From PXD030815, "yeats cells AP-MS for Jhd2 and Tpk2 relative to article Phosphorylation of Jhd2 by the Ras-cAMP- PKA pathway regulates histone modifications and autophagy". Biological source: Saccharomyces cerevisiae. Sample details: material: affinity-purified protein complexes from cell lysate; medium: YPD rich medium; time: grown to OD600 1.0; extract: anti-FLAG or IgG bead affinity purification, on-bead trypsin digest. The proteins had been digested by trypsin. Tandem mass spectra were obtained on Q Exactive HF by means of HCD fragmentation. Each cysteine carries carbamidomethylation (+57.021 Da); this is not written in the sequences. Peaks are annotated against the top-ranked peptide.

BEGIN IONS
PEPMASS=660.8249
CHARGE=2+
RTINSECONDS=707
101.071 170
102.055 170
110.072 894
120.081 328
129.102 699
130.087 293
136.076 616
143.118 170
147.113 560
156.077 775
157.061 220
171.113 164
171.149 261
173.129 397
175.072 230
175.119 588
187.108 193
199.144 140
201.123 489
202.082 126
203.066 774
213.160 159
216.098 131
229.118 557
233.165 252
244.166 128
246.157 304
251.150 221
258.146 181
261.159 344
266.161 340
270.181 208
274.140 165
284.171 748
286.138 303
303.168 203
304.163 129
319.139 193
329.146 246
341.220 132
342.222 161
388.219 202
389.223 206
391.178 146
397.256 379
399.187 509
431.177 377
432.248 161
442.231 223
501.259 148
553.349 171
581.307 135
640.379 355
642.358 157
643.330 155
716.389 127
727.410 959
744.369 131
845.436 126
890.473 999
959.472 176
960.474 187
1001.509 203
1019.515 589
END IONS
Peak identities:
147.113 → y1+ +K
284.171 → y2+ +H
397.256 → y3+ +L
553.349 → y5+ +GV
640.379 → y6+ +S
727.410 → y7+ +S
890.473 → y8+ +Y
1019.515 → y9+ +E
203.066 → b2+ +SD
431.177 → b4+ +VE
129.102 → y1-H2O+
130.087 → y1-NH3+
266.161 → y2-H2O+
1001.509 → y9-H2O+
501.259 → y9-H2O++
175.072 → a2+
274.140 → a3+
201.123 → int. VE-CO
213.160 → int. VL
229.118 → int. VE
251.150 → int. LH
270.181 → int. GVL
102.055 → immonium E
110.072 → immonium H
136.076 → immonium Y
Possible identities:
1. SDVEYSSGVLHK (prob. 99%)
Theoretical neutral mass: 1319.6357 Da | Precursor mass error: -0.4 ppm | Matched intensity: 56% | Bonds covered: 9 of 11